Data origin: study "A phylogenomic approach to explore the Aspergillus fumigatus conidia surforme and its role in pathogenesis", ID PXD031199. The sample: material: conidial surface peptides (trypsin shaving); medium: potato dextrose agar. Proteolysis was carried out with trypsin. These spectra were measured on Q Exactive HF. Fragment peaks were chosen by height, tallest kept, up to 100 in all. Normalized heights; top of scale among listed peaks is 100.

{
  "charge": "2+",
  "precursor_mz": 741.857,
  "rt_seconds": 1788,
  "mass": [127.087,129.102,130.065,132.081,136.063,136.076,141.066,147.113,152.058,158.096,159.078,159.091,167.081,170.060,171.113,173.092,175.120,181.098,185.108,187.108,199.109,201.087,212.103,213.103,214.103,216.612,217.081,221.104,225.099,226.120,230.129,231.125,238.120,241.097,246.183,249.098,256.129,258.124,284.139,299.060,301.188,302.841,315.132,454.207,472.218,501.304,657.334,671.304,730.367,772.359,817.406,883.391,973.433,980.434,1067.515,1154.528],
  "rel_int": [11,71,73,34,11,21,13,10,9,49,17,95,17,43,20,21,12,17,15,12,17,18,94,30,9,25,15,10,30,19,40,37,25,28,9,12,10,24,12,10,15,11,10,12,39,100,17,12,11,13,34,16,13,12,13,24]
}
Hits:
1. ASAVSSYSGGDPSAVK	0.99
Modifications: none | Calculated mass: 1481.6998 Da | Matched intensity: 32% | Measured neutral mass: 1481.699 Da | Cleavage: one end was not made by the enzyme | Residues whose order the peaks leave open: A1-S2, A3-V4, S6-Y7, G9-D11, P12-A14
Fragment ions: 129.102 y1-H2O; 136.076 Y immonium; 141.066 b2-H2O; 147.113 y1; 159.078 b2; 212.103 b3-H2O; 238.120 internal PSA-H2O; 246.183 y2; 256.129 internal PSA; 501.304 y5; 730.367 y8; 817.406 y9; 1067.515 y11; 1154.528 y12